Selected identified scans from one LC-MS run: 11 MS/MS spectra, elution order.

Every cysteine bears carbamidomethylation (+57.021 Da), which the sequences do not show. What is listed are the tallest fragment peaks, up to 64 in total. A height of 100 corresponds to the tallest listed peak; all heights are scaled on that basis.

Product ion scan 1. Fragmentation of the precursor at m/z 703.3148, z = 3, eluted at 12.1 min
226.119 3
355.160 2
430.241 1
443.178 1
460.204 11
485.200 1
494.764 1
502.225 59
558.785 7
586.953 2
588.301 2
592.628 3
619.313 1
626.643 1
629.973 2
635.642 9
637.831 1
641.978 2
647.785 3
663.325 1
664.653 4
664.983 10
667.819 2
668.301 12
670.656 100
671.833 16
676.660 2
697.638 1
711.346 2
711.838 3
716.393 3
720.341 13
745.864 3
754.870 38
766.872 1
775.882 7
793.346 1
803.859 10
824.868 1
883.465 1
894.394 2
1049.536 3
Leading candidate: RETDPS(ph)PEERDKKPQES (confidence 90%)
Share of listed intensity explained: 81%; Source protein: Band 4.1-like protein 1 (EPB41L1, Q9H4G0); Protein positions: 865-881; Precursor neutral mass: 2106.923 Da
Annotation:
* 226.119 = internal PQ
* 355.160 = internal PQE
* 443.178 = y4-17
* 460.204 = y4
* 485.200 = b4-17
* 502.225 = b4
* 558.785 = y9^2
* 588.301 = y5
* 647.785 = b11-98^2
* 663.325 = y11-17^2
* 668.301 = b6-98
* 670.656 = precursor-98^3
* 671.833 = y11^2
* 697.638 = precursor-17^3
* 711.838 = b12-98^2
* 716.393 = y6
* 754.870 = y13-98^2
* 775.882 = b13-98^2
* 803.859 = y13^2
* 824.868 = b13^2
* 894.394 = b8-98

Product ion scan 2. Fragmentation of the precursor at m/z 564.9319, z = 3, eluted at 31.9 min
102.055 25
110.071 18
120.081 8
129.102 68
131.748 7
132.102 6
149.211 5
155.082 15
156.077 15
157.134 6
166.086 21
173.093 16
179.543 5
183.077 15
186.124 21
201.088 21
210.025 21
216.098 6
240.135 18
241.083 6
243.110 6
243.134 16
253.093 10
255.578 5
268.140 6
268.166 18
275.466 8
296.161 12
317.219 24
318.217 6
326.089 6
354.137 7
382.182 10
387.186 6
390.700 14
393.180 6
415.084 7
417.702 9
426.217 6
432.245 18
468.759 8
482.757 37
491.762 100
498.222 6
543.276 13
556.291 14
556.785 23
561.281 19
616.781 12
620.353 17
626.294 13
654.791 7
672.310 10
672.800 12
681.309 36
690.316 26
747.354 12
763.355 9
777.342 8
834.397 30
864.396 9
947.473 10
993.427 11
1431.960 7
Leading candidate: EAIEEKESSEEN(deam)GKL (confidence 99%)
Share of listed intensity explained: 28%; Source protein: Inactive phospholipase C-like protein 1 (PLCL1, Q15111); Protein positions: 1081-1095; Precursor neutral mass: 1691.774 Da
Annotation:
* 102.055 = a1
* 132.102 = y1
* 173.093 = a2
* 183.077 = b2-18
* 201.088 = b2
* 296.161 = b3-18
* 317.219 = y3
* 387.186 = internal EEK
* 432.245 = y4
* 543.276 = y5-18
* 561.281 = y5
* 616.781 = y11-18^2
* 681.309 = y12-18^2
* 690.316 = y12^2
* 864.396 = y8
* 993.427 = y9

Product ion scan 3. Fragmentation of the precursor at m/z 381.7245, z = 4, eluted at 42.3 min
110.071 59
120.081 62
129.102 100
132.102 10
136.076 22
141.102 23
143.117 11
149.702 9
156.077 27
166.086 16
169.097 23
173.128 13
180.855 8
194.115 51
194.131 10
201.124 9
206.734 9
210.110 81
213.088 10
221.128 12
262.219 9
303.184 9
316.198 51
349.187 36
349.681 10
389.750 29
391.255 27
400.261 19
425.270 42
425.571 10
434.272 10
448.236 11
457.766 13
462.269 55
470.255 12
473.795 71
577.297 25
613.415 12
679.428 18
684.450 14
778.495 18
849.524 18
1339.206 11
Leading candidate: KGYLDPAVTRKKF with an M+1 precursor (confidence 99%)
Share of listed intensity explained: 47%; Source protein: Formin-like protein 2 (FMNL2, Q96PY5); Protein positions: 84-96; Precursor neutral mass: 1522.869 Da (M+1 peak)
Annotation:
* 120.081 = imm(F)
* 136.076 = imm(Y)
* 166.086 = y1
* 169.097 = b2-17
* 173.128 = internal VT-28
* 201.124 = internal VT
* 213.088 = internal DP
* 316.198 = y8^3
* 349.187 = b3
* 389.750 = y6^2
* 425.270 = y7^2
* 462.269 = b4
* 473.795 = y8^2
* 577.297 = b5
* 679.428 = y5
* 778.495 = y6
* 849.524 = y7

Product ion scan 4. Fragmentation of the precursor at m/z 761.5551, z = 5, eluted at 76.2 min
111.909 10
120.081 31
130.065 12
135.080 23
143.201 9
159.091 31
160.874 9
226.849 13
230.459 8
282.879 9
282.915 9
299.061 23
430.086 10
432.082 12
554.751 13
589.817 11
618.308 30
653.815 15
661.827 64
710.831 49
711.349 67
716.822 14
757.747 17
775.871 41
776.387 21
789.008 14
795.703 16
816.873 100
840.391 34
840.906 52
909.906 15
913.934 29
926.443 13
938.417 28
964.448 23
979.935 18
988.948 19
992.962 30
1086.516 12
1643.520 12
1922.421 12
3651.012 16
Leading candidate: RPDSPGSGNARPNNPDWGTFEEVSGNVSPGTRREY with an M+1 precursor (confidence 90%)
Share of listed intensity explained: 64%; Source protein: Fibrinogen alpha chain (FGA, P02671); Protein positions: 394-428; Precursor neutral mass: 3802.739 Da (M+1 peak)
Annotation:
* 120.081 = imm(F)
* 159.091 = imm(W)
* 618.308 = y11^2
* 653.815 = b13^2
* 661.827 = y12^2
* 710.831 = b14^2
* 711.349 = y13^2
* 757.747 = precursor-18^5
* 775.871 = y14^2
* 816.873 = b16^2
* 840.391 = y15^2
* 909.906 = b17^2
* 913.934 = y16^2
* 938.417 = b18^2
* 964.448 = y17^2
* 979.935 = b19-18^2
* 988.948 = b19^2
* 992.962 = y18^2

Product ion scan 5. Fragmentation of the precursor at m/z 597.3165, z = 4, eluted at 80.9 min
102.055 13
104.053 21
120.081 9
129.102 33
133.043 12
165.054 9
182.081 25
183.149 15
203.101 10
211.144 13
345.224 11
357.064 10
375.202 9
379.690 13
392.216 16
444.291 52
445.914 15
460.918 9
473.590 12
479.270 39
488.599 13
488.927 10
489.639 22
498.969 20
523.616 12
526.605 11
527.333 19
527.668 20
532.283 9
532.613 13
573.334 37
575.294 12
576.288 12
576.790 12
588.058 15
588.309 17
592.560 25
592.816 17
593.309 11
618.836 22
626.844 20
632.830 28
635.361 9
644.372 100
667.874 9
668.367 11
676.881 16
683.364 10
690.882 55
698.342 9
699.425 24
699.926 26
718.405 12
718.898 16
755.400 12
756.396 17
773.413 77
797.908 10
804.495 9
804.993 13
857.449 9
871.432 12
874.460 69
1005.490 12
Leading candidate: EVRGCRPGKIVQMTEAEVRGL with an M+1 precursor (confidence 90%)
Share of listed intensity explained: 48%; Source protein: Serine/threonine-protein phosphatase PP1-beta catalytic subunit (PPP1CB, P62140); Protein positions: 17-37; Precursor neutral mass: 2385.237 Da (M+1 peak)
Annotation:
* 102.055 = a1
* 104.053 = imm(M)
* 133.043 = imm(C(cam))
* 345.224 = y3
* 379.690 = b6^2
* 444.291 = y4
* 460.918 = b12^3
* 573.334 = y5
* 592.560 = precursor-18^4
* 592.816 = precursor-17^4
* 626.844 = b11^2
* 644.372 = y6
* 690.882 = b12^2
* 755.400 = y7-18
* 756.396 = b13^2
* 773.413 = y7
* 797.908 = b14-18^2
* 857.449 = y8-17
* 871.432 = b15^2
* 874.460 = y8
* 1005.490 = y9

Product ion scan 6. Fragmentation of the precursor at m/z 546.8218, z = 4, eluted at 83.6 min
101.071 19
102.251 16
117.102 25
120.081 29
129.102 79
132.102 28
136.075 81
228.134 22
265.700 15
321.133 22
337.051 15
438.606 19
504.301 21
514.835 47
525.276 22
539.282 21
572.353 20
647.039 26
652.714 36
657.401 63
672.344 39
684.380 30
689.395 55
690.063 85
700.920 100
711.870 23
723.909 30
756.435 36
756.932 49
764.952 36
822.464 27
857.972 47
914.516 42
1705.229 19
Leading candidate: VQKLADQSGLDVIRIRKPF with an M+1 precursor (confidence 99%)
Share of listed intensity explained: 50%; Source protein: Large ribosomal subunit protein mL43 (MRPL43, Q8N983); Protein positions: 101-119; Precursor neutral mass: 2183.258 Da (M+1 peak)
Annotation:
* 101.071 = imm(Q)
* 120.081 = imm(F)
* 228.134 = b2
* 438.606 = y11^3
* 514.835 = y8^2
* 572.353 = y9^2
* 652.714 = y17^3
* 657.401 = y11^2
* 684.380 = b13^2
* 700.920 = y12^2
* 756.435 = y13-17^2
* 756.932 = y13-17^2 iso1
* 764.952 = y13^2
* 822.464 = y14^2
* 857.972 = y15^2
* 914.516 = y16^2

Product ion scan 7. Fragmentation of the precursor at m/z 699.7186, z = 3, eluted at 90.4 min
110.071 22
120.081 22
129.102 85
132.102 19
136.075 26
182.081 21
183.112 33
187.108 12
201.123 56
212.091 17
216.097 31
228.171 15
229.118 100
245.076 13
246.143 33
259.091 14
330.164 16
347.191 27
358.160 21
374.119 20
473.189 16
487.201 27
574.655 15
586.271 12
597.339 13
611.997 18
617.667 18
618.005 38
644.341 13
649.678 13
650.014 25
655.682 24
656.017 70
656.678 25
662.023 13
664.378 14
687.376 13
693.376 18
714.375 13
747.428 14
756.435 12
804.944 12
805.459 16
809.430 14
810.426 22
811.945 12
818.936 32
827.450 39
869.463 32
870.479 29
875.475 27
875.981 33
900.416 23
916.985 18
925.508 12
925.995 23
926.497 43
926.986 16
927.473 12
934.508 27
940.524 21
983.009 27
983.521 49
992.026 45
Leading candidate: LDEEVKLIKKMGDHLTNL with an M+1 precursor (confidence 99%)
Share of listed intensity explained: 61%; Source protein: Ferritin light chain (FTL, P02792); Protein positions: 135-152; Precursor neutral mass: 2096.134 Da (M+1 peak)
Annotation:
* 110.071 = imm(H)
* 132.102 = y1
* 201.123 = a2
* 216.097 = internal TN
* 228.171 = internal VK
* 229.118 = b2
* 245.076 = internal DE
* 246.143 = y2
* 259.091 = internal EE
* 330.164 = a3
* 347.191 = y3
* 358.160 = b3
* 374.119 = internal DEE
* 473.189 = internal DEEV
* 487.201 = b4
* 586.271 = b5
* 597.339 = y5
* 664.378 = b11^2
* 693.376 = precursor-18^3
* 714.375 = b6
* 747.428 = y13-17^2
* 805.459 = y14^2
* 809.430 = b7-18
* 810.426 = b7-17
* 818.936 = b14^2
* 827.450 = b7
* 875.475 = b15^2
* 875.981 = b15^2 iso1
* 900.416 = y8
* 916.985 = b16-18^2
* 925.508 = y16-18^2
* 925.995 = b16^2
* 926.497 = b16^2 iso1
* 934.508 = y16^2
* 940.524 = b8
* 983.009 = b17^2
* 983.521 = y17-17^2
* 992.026 = y17^2

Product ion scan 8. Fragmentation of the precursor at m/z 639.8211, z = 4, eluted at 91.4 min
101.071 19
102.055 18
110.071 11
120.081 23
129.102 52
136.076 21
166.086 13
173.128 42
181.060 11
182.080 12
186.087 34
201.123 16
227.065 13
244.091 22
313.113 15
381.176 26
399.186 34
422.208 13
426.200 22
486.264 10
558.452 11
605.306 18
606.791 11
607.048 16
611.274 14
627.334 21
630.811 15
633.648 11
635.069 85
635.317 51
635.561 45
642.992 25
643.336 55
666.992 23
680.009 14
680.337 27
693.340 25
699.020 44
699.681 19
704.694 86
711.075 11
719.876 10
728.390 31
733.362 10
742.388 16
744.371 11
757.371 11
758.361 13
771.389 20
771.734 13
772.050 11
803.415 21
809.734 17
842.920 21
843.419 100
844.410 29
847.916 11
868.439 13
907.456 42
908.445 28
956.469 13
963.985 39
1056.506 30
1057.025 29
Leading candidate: QDSIGQLENDLRNTKSEMARHL with an M+1 precursor (confidence 90%)
Share of listed intensity explained: 56%; Source protein: Alpha-internexin (INA, Q16352); Protein positions: 355-376; Precursor neutral mass: 2555.255 Da (M+1 peak)
Annotation:
* 101.071 = a1
* 102.055 = imm(E)
* 110.071 = imm(H)
* 173.128 = internal SI-28
* 186.087 = internal GQ
* 201.123 = internal SI
* 227.065 = b2-17
* 244.091 = b2
* 313.113 = b3-18
* 422.208 = y7^2
* 426.200 = b4-18
* 486.264 = y8^2
* 605.306 = y15^3
* 611.274 = b6-18
* 627.334 = y5
* 635.069 = precursor-18^4
* 635.317 = precursor-17^4
* 642.992 = y16^3
* 704.694 = y18^3
* 719.876 = y12-17^2
* 728.390 = y12^2
* 733.362 = b13-18^2
* 742.388 = b7
* 771.389 = y20^3
* 809.734 = y21^3
* 842.920 = y14^2
* 843.419 = y7
* 847.916 = b15-18^2
* 907.456 = y15^2
* 956.469 = b17-17^2
* 963.985 = y16^2
* 1056.506 = y18^2

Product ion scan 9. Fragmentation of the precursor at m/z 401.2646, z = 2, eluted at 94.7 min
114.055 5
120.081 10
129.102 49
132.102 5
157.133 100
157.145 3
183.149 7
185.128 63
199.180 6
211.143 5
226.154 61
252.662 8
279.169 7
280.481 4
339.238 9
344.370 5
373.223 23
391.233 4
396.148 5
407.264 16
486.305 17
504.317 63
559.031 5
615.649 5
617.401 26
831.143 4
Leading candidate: ALLPKFL (confidence 95%)
Share of listed intensity explained: 81%; Source protein: Vacuolar protein sorting-associated protein 26C (VPS26C, O14972); Protein positions: 171-177; Precursor neutral mass: 800.515 Da; Peptide ends: one end was not made by the enzyme
Annotation:
* 120.081 = imm(F)
* 132.102 = y1
* 157.133 = a2
* 183.149 = internal LP-28
* 185.128 = b2
* 211.143 = internal LP
* 226.154 = internal PK
* 252.662 = y4^2
* 279.169 = y2
* 339.238 = internal LPK
* 373.223 = internal PKF
* 407.264 = y3
* 486.305 = y4-18
* 504.317 = y4
* 617.401 = y5

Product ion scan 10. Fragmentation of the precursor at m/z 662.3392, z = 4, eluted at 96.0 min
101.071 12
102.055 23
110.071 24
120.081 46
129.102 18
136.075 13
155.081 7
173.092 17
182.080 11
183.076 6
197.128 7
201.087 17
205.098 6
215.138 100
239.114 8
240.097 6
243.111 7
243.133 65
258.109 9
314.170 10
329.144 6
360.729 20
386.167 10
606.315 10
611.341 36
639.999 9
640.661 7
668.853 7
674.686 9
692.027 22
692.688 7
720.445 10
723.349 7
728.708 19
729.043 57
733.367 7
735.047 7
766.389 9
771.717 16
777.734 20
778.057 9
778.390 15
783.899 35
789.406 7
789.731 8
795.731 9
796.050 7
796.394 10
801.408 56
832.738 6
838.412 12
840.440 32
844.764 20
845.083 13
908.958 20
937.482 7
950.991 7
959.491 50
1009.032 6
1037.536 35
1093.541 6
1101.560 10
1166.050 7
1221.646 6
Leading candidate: LEAEQGVTHITEDICLDIIRRY with an M+2 precursor (confidence 98%)
Share of listed intensity explained: 64%; Source protein: Inactive phospholipase C-like protein 1 (PLCL1, Q15111); Protein positions: 339-360; Precursor neutral mass: 2645.328 Da (M+2 peak)
Annotation:
* 101.071 = imm(Q)
* 102.055 = imm(E)
* 110.071 = imm(H)
* 136.075 = imm(Y)
* 173.092 = internal EA-28
* 182.080 = y1
* 183.076 = internal EA-18
* 201.087 = internal EA
* 215.138 = a2
* 239.114 = internal TH
* 240.097 = internal EQ-18
* 243.133 = b2
* 258.109 = internal EQ
* 314.170 = b3
* 329.144 = internal AEQ
* 360.729 = y5^2
* 386.167 = internal AEQG
* 606.315 = y14^3
* 611.341 = y9^2
* 639.999 = y15^3
* 668.853 = y10^2
* 692.027 = y17^3
* 720.445 = y5
* 733.367 = y11^2
* 777.734 = y19^3
* 783.899 = y12^2
* 801.408 = y20^3
* 840.440 = y13^2
* 959.491 = y15^2
* 1009.032 = y16^2
* 1037.536 = y17^2
* 1101.560 = y18^2

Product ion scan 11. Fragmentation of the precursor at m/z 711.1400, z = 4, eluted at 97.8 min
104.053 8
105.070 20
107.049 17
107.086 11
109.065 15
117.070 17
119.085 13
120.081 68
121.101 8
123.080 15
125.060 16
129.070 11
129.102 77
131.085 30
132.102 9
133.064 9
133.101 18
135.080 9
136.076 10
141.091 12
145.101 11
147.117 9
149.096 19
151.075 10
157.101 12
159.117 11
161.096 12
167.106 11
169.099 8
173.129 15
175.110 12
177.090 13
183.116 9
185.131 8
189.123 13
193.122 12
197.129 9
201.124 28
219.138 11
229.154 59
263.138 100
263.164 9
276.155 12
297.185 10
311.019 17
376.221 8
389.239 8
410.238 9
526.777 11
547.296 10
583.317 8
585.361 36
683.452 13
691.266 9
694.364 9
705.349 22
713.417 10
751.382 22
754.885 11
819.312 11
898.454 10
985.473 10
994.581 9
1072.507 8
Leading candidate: VKHTRDSDIIEDVMVKDLQKLLPF with an M+2 precursor (confidence 90%)
Share of listed intensity explained: 23%; Source protein: Endonuclease domain-containing 1 protein (ENDOD1, O94919); Protein positions: 237-260; Precursor neutral mass: 2840.531 Da (M+2 peak)
Annotation:
* 104.053 = imm(M)
* 120.081 = imm(F)
* 183.116 = b3^2
* 263.138 = y2
* 376.221 = y3
* 526.777 = b9^2
* 583.317 = b10^2
* 705.349 = b12^2
* 754.885 = b13^2

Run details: The sample was prepared from Homo sapiens. Peptides were generated by digestion with chymotrypsin. Instrument: Q Exactive Plus, HCD.